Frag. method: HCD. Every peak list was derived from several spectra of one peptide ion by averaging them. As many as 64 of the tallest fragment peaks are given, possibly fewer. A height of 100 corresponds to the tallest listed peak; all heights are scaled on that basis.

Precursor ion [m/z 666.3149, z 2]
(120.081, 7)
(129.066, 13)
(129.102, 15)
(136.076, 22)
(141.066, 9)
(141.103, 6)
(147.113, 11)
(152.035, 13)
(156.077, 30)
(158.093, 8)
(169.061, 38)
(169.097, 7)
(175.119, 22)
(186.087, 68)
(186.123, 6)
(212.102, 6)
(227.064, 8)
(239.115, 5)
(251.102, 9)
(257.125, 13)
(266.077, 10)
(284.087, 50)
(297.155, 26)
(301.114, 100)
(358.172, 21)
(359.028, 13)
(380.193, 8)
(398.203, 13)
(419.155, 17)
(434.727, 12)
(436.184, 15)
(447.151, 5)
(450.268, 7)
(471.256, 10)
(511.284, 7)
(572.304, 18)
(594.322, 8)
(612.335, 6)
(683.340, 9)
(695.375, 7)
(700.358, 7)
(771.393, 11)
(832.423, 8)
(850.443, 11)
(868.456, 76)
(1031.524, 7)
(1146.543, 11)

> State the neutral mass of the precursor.
M = (m/z − 1.00728) × 2 = 1330.615 Da.

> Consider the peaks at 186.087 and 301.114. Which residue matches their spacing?
The distance between the peaks is 115.027, which fits the residue mass of aspartate (D), 115.027.

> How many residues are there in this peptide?
It has 12 residues.

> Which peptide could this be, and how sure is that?
1) GQDYPAQTLTTH [0.99]

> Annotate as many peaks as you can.
156.077 -> y1 +H | 257.125 -> y2 +T | 358.172 -> y3 +T | 471.256 -> y4 +L | 572.304 -> y5 +T | 700.358 -> y6 +Q | 771.393 -> y7 +A | 868.456 -> y8 +P | 434.727 -> y8++ | 1031.524 -> y9 +Y | 1146.543 -> y10 +D | 186.087 -> b2 +GQ | 301.114 -> b3 +D | 239.115 -> y2-H2O | 683.340 -> y6-NH3 | 850.443 -> y8-H2O | 169.061 -> b2-NH3 | 284.087 -> b3-NH3 | 447.151 -> b4-NH3 | 158.093 -> a2 | 141.103 -> int. PA-CO | 169.097 -> int. PA | 297.155 -> int. PAQ | 398.203 -> int. PAQT | 511.284 -> int. PAQTL | 612.335 -> int. PAQTLT | 136.076 -> imm Y

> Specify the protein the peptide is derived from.
HTH-type transcriptional regulator MlrA (mlrA, P33358), residues 108 to 119.

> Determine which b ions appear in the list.
b2 and b3.

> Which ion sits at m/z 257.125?
m/z 257.125, ion y2, the last 2 residues (TH), charge 1+.